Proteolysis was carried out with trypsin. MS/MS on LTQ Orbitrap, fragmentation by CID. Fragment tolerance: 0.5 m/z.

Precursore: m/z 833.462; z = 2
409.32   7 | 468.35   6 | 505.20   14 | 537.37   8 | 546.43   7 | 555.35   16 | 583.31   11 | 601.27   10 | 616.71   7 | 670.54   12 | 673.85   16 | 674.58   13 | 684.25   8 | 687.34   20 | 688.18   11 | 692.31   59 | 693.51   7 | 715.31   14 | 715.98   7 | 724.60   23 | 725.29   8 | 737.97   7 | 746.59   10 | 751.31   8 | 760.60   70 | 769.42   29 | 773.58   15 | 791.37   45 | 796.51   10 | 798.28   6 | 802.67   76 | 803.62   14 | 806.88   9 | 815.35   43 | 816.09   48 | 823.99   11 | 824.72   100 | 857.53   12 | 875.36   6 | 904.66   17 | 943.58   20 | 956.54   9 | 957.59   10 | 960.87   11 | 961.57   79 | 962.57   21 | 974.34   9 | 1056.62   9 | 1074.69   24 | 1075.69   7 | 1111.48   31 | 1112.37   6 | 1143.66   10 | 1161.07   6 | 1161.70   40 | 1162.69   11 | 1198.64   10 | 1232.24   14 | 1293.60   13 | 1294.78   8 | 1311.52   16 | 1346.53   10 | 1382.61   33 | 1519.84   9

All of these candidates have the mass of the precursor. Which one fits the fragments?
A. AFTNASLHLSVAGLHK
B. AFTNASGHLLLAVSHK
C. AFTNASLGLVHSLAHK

Chosen: C (AFTNASLGLVHSLAHK).

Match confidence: 0.99
Assignments:
- y4, 468.35
- y5, 555.35
- y6, 692.31
- y7, 791.37
- y8, 904.66
- y9, 961.57
- y10, 1074.69
- y11, 1161.70
- y12++, 616.71
- y13, 1346.53
- y13++, 673.85
- y14++, 724.60
- y15++, 798.28
- b5, 505.20
- b9, 875.36
- b10, 974.34
- b11, 1111.48
- b12, 1198.64
- b13, 1311.52
- b14, 1382.61
- b15, 1519.84
- b15++, 760.60
- y10-H2O, 1056.62
- y11-H2O, 1143.66
- b7-H2O, 687.34
- b10-H2O, 956.54
- b13-H2O, 1293.60
- precursor-H2O++, 824.72
- y6 13C, 693.51
- y9 13C, 962.57
- y10 13C, 1075.69
- b11 13C, 1112.37
- y11 13C, 1162.69
- b13-H2O 13C, 1294.78